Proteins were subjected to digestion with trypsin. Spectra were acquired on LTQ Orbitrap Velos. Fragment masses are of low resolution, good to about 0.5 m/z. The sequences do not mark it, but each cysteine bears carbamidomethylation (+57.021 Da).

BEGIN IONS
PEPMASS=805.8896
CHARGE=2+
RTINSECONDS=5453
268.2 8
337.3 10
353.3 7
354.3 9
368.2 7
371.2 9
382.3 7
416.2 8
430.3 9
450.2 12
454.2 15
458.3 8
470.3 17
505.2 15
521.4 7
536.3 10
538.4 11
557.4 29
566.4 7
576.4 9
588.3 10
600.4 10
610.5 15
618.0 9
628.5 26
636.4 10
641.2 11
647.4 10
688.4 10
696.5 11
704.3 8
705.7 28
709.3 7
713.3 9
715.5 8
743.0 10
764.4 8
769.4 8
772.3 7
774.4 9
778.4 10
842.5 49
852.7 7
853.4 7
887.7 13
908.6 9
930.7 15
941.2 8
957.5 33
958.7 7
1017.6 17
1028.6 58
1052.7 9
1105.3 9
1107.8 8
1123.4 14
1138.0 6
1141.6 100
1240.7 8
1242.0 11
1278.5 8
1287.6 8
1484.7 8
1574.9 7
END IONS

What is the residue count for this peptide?
15 residues.

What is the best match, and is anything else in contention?
1. DSPAVLADHEAAQMR [99%]

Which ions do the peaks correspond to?
b4-H2O at 353.3; b4 at 371.2; y3-H2O at 416.2; b5 at 470.3; y4 at 505.2; b6-NH3 at 566.4; y5 at 576.4; b7-H2O at 636.4; y12-H2O++ at 647.4; y6-NH3 at 688.4; b8 at 769.4; y7 at 842.5; y8 at 957.5; b10-H2O at 1017.6; y9 at 1028.6; y10 at 1141.6; y11 at 1240.7; b13-H2O at 1287.6

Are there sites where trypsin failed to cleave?
Missed sites: 0.

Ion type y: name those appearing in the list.
y4, y5, y7, y8, y9, y10 and y11.